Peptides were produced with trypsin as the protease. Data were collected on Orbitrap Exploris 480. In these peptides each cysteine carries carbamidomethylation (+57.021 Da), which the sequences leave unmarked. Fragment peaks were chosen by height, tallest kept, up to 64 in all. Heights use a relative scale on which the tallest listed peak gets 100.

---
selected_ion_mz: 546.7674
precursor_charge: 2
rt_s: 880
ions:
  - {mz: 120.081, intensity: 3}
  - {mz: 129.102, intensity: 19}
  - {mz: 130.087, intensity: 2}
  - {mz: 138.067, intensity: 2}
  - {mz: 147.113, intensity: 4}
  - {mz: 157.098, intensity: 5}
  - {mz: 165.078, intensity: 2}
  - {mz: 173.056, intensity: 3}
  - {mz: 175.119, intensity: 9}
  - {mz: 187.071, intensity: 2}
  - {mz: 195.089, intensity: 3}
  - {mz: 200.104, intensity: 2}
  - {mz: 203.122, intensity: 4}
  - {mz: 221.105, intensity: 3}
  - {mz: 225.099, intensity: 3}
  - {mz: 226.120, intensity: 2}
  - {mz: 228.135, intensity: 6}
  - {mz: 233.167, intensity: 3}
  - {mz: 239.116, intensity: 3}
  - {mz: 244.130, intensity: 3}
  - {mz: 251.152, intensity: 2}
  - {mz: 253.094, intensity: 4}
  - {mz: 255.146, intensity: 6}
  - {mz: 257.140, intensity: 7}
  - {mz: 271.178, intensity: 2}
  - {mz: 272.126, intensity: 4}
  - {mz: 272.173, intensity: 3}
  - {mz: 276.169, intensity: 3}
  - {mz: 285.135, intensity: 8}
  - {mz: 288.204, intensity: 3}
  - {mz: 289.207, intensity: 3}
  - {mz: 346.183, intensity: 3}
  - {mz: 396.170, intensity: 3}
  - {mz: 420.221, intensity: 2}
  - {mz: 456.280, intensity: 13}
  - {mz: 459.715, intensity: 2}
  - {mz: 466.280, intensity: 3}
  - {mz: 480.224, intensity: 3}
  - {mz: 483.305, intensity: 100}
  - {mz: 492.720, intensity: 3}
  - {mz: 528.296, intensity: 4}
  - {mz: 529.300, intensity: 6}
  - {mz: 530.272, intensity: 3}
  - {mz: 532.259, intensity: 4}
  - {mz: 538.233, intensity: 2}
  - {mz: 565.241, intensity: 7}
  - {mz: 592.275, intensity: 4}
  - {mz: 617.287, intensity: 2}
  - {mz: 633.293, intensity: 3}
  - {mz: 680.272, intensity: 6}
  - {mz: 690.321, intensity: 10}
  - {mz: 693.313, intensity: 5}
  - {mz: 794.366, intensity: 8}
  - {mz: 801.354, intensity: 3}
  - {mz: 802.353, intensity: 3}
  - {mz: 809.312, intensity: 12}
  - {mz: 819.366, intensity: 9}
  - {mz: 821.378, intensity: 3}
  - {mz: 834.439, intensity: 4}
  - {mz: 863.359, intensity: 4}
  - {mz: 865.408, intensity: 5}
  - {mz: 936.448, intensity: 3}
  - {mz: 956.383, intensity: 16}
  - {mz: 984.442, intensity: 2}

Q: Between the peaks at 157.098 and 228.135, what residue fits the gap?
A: Difference 71.037, in line with alanine (A) (residue mass 71.037).

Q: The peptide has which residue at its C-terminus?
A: R = arginine.

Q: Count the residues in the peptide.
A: 12 residues.

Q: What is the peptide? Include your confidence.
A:
- GVAATTGDSSAR	very high, 99%

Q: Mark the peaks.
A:
129.10 a2
157.10 b2
175.12 y1
228.14 b3
420.22 y4
459.72 y10-H2O(2+)
592.28 y6
693.31 y7
794.37 y8
865.41 y9
936.45 y10
Apparently also in the isolation window: HFEDCETR, 2+, precursor 547.22. Ions: y2 276.17, b2 285.14, y4 565.24, y5 680.27, y6 809.31, y7 956.38